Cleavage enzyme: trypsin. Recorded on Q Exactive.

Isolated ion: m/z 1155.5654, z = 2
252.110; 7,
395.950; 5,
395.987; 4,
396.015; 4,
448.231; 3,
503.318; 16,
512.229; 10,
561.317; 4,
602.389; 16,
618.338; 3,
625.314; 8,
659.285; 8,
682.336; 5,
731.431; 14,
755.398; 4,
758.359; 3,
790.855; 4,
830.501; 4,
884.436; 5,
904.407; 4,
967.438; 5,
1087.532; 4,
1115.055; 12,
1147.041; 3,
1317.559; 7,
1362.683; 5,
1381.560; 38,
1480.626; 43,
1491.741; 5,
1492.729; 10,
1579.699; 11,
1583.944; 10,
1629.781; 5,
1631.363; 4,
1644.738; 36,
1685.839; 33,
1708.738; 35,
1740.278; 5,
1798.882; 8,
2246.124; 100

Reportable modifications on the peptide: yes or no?
Yes. The peptide carries the following: oxidation on M3 and carbamidomethylation on C10.

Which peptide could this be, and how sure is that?
* HNM[Oxidation]ILGHESC[Carbamidomethyl]GEVVEVGSLVK - secure

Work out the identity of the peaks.
- 252.110: b_2
- 448.231: b_4-CH4SO
- 503.318: y_5
- 512.229: b_4
- 561.317: b_5-CH4SO
- 602.389: y_6
- 618.338: b_6-CH4SO
- 625.314: b_5
- 682.336: b_6
- 731.431: y_7
- 755.398: b_7-CH4SO
- 830.501: y_8
- 884.436: b_8-CH4SO
- 904.407: b_16^2+
- 967.438: b_18-H2O^2+
- 1147.041: parent-NH3^2+
- 1317.559: b_12-CH4SO
- 1362.683: y_13
- 1381.560: b_12
- 1480.626: b_13
- 1491.741: y_14
- 1579.699: b_14
- 1644.738: b_15-CH4SO
- 1685.839: y_16
- 1708.738: b_15
- 1798.882: y_17

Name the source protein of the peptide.
NAD(P)-dependent alcohol dehydrogenase (adh, A0A0B7H1Q9, Treponema phagedenis), residues 53 to 73.